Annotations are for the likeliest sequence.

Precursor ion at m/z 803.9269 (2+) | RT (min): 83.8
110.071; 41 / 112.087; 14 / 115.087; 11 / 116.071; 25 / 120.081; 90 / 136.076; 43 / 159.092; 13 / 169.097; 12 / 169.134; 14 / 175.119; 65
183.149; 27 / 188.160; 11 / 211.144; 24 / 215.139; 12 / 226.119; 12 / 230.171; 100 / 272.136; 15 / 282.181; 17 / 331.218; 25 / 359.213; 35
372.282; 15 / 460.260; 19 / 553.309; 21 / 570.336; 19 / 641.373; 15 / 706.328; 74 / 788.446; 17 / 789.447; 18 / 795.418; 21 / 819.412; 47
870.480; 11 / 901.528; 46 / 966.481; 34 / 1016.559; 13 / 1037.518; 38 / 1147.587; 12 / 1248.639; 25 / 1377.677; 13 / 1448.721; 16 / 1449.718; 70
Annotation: 175.119: y1+ +R, 570.336: y5+, 641.373: y6+ +A, 788.446: y7+ +F, 901.528: y8+ +I, 1016.559: y9+ +D, 1147.587: y10+ +M, 1248.639: y11+ +T, 359.213: b1+ +[TMT6plex]-E, 460.260: b2+ +T, 706.328: b4+ +MD, 819.412: b5+ +I, 966.481: b6+ +F, 1037.518: b7+ +A, 272.136: y2-NH3+, 553.309: y5-NH3+, 331.218: a1+, 795.418: prec-NH3++, 169.097: internal-AP, 183.149: internal-PL-CO, 211.144: internal-PL, 282.181: internal-APL, 112.087: immonium R-NH3, 120.081: immonium F, 230.171: whole tag
Likeliest peptide: [TMT6plex]-ETMDIFAPLANR (0.99)
Calculated mass: 1605.8388 Da; Precursor mass error: +0.3 ppm; Explained intensity: 72%; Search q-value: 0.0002; Observed mass: 1605.839 Da; Order taken from the database: P8-N11

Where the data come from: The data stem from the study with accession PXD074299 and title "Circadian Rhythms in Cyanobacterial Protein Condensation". organism=Synechococcus elongatus PCC 7942 = FACHB-805. The sample: strain: PCC 7942; time: dawn; extract: soluble supernatant fraction. Enzymatic digestion was performed using trypsin. Setup: Orbitrap Fusion Lumos, HCD.